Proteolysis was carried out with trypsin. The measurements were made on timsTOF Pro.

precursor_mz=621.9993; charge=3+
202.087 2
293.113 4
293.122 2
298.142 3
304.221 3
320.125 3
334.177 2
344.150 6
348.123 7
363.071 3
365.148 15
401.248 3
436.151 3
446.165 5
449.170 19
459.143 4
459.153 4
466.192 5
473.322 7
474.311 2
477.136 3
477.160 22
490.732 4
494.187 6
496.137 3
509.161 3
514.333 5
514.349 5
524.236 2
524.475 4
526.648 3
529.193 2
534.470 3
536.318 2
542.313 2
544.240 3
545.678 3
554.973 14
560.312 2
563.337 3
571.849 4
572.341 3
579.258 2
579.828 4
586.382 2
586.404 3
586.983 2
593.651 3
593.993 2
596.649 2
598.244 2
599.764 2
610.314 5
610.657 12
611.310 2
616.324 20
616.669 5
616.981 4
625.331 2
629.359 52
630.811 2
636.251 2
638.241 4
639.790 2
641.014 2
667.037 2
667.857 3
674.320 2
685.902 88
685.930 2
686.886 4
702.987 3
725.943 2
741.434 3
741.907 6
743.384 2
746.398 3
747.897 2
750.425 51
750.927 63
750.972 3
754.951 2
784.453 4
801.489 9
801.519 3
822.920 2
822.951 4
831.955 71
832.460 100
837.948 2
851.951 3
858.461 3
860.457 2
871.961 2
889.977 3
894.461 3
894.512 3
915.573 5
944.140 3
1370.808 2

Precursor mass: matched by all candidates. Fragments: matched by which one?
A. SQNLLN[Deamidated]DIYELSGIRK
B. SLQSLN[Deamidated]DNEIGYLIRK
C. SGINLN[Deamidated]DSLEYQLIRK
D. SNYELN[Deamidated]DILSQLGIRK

Answer: D (SNYELN[Deamidated]DILSQLGIRK). A count of matched b and y ions gives 1 for A, 0 for B, 1 for C and 13 for D.

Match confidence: 98%
Explained peaks:
- 293.11: YE internal
- 348.12: b3-NH3
- 365.15: b3
- 401.25: y7++
- 466.19: a4
- 473.32: y4
- 477.16: b4-NH3
- 494.19: b4
- 514.33: y9++
- 554.97: y14+++
- 563.34: y10-NH3++
- 571.85: y10++
- 586.40: y5
- 616.32: p-NH3+++
- 629.36: y11++
- 685.90: y12++
- 741.91: y13-NH3++
- 750.43: y13++
- 750.93: y13++ isotope
- 784.45: y7-NH3
- 801.49: y7
- 822.95: y14-H2O++
- 831.96: y14++
- 832.46: y14++ isotope
- 1370.81: y12